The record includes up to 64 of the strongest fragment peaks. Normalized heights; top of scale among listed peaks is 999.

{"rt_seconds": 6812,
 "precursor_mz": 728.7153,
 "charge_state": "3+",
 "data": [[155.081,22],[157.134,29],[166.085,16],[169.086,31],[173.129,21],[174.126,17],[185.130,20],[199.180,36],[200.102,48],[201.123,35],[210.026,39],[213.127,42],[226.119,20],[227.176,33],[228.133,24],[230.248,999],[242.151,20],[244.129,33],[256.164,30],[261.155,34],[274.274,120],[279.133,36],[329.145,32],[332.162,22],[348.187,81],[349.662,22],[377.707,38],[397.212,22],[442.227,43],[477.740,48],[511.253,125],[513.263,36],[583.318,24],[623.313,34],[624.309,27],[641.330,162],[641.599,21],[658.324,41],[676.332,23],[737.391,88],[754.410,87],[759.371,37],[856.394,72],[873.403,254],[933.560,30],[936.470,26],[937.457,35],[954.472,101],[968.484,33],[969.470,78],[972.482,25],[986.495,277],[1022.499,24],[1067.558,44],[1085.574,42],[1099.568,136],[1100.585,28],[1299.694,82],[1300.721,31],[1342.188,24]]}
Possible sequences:
1) QAEIAQLMSLIINTFYSNK (98%)
Matched intensity: 57% | Cleavages seen: 16 of 18 | Measured neutral mass: 2183.124 Da
Explained peaks:
  157.134 internal-IA-CO
  166.085 y3-NH3^2+
  173.129 internal-SL-CO
  185.130 internal-IA
  199.180 internal-LI-CO
  200.102 b2
  201.123 internal-SL
  227.176 internal-LI
  228.133 internal-IN
  242.151 internal-QL
  244.129 y2-NH3
  261.155 y2
  329.145 b3
  332.162 internal-LMS
  348.187 y3
  442.227 b4
  511.253 y4
  513.263 b5
  623.313 b6-H2O
  624.309 b6-NH3
  641.330 b6
  658.324 y5
  737.391 b7-NH3
  754.410 b7
  759.371 y6
  856.394 y7-NH3
  873.403 y7
  954.472 b9-H2O
  968.484 y8-H2O
  969.470 y8-NH3
  972.482 b9
  986.495 y8
  1067.558 b10-H2O
  1085.574 b10
  1099.568 y9
  1299.694 y11

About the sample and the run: The sample derives from Homo sapiens. Conditions of this sample: material: lung tissue; clinical group: lung adenocarcinoma tumor; method: nanoLC-MS/MS, Q Exactive Plus, data-dependent, label-free. Fragmentation type: HCD.